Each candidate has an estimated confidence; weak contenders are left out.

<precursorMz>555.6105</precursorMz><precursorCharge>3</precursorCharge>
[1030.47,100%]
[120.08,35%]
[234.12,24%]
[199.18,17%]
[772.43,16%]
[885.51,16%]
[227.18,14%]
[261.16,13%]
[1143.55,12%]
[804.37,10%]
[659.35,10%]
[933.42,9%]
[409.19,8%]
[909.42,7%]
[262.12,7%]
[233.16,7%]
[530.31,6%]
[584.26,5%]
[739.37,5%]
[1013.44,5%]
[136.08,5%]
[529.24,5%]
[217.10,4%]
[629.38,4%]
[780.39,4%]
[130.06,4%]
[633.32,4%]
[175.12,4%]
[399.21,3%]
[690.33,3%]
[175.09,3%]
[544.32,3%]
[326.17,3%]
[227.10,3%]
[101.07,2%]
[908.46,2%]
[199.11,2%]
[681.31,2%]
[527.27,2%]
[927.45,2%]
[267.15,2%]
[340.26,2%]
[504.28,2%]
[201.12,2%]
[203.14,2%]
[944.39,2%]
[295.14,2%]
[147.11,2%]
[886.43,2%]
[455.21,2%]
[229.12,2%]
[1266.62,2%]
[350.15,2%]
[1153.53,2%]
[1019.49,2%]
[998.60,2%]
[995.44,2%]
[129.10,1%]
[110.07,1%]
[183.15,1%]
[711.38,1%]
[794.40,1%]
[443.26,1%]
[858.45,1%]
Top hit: NFFLIPENYQHSR (prob. 99%)
Mods: none
Calculated mass: 1663.8107 Da
Error: -0.6 ppm
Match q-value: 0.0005
Neutral mass: 1663.810 Da
Order not shown by the fragments: N1-F2, H11-S12
Explained peaks:
mz,ion
175.12,y1
399.21,y3
527.27,y4
690.33,y5
804.37,y6
933.42,y7
1030.47,y8
1143.55,y9
262.12,b2
409.19,b3
1266.62,b10
1013.44,y8-NH3
234.12,a2
199.11,int(PE-CO)
199.18,int(LI-CO)
227.10,int(PE)
227.18,int(LI)
233.16,int(FL-CO)
261.16,int(FL)
267.15,int(FF-CO)
295.14,int(FF)
101.07,Imm-Q
110.07,Imm-H
120.08,Imm-F
136.08,Imm-Y

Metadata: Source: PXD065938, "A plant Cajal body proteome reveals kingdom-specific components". In terms of species, the sample is from Nicotiana benthamiana. Experimental condition: material: leaf nuclear fractions and isolated Cajal bodies; extract: fluorescence-activated sorted nuclei and particles, crosslink reversed; method: label-free, Orbitrap Exploris 480, top20 HCD; pooled peak list. Peptides were generated by digestion with trypsin. These are deconvoluted peaks, so an ion of higher charge, the precursor included, can appear at its 1+ m/z.